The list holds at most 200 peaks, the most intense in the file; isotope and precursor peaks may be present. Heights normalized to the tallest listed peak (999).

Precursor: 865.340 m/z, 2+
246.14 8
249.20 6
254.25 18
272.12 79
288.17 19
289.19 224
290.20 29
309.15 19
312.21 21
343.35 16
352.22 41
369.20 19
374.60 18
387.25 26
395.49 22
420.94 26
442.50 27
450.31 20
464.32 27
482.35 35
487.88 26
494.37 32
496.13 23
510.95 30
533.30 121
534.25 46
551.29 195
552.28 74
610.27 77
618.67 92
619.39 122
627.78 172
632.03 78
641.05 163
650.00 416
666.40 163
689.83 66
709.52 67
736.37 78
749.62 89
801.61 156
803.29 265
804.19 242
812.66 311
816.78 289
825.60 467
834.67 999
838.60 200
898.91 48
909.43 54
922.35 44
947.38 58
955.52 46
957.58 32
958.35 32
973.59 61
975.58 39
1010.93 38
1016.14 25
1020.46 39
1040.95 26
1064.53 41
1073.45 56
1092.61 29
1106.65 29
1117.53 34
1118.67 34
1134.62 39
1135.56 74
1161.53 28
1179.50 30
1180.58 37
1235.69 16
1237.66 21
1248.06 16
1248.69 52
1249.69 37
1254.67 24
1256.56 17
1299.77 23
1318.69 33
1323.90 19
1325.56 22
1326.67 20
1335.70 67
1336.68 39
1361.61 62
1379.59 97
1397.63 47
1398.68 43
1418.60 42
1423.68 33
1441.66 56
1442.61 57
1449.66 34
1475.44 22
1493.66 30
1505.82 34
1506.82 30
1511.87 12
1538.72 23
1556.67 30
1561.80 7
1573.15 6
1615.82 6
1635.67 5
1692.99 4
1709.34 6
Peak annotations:
1361.61 y10
1418.60 y11
312.21 b3
369.20 b4
482.35 b5
1106.65 b10
618.67 b11^2
955.52 y7-H2O
464.32 b5-H2O
Best hit: SHSGIDC[Carbamidomethyl]SYVEC[Carbamidomethyl]C[Carbamidomethyl]R
Estimated probability: 90%
Mods: carbamidomethylation on C7, carbamidomethylation on C12 and carbamidomethylation on C13 | Chemical formula: C67H104N22O26S3 | Calculated monoisotopic mass: 1728.6654 Da | Intensity explained: 5% | Backbone bonds with an ion: 5 of 13 | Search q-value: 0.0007 | From protein: Protein YAE1 homolog (YAE1, Q9NRH1) | Position in protein: 174-187 | Protein's organism: Homo sapiens | Neutral mass: 1728.665 Da

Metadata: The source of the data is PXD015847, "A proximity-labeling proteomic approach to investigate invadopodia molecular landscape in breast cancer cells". The analysed material came from Homo sapiens. Experimental condition: strain: MDA-MB-231; material: cells; extract: avidin pulldown of biotinylated proteins. The protein sample was treated with trypsin for digestion. Acquisition instrument: LTQ Orbitrap Velos. Fragment masses are of low resolution, good to about 0.5 m/z.